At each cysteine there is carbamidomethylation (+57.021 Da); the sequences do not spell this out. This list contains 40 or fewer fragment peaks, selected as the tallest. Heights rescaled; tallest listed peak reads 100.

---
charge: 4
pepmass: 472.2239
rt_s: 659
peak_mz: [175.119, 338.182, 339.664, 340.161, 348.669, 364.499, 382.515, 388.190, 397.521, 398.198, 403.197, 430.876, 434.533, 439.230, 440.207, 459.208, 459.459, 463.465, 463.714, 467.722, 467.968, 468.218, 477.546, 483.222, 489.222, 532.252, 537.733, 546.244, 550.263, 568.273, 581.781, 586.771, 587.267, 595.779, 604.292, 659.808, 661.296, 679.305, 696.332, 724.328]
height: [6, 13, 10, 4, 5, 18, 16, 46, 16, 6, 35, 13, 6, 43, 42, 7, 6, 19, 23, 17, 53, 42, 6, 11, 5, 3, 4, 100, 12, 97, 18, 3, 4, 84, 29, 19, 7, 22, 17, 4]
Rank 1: SGKCNVHHGNVQETYR
Probability: 90%
Modifications: only the fixed ones
Formula: C77H120N28O26S
Monoisotopic mass: 1884.8649 Da
Intensity explained: 73%
Neutral mass: 1884.866 Da
Order not shown by the fragments: S1-G9
Peak identities: 175.119 is y1, 338.182 is y2, 339.664 is y5-H2O^2+, 348.669 is y5^2+, 364.499 is b10^3+, 397.521 is b11^3+, 439.230 is y3, 440.207 is b12^3+, 467.722 is prec-H2O^4+, 467.968 is prec-NH3^4+, 468.218 is prec-NH3^4+ isotope, 483.222 is b13^3+, 489.222 is b9^2+, 537.733 is b10-NH3^2+, 546.244 is b10^2+, 550.263 is y4-H2O, 568.273 is y4, 586.771 is b11-H2O^2+, 587.267 is b11-NH3^2+, 595.779 is b11^2+, 659.808 is b12^2+, 679.305 is y5-NH3, 696.332 is y5, 724.328 is b13^2+

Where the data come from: The sample: run type: standard. Fragmentation = HCD. Origin: chemical peptide synthesis.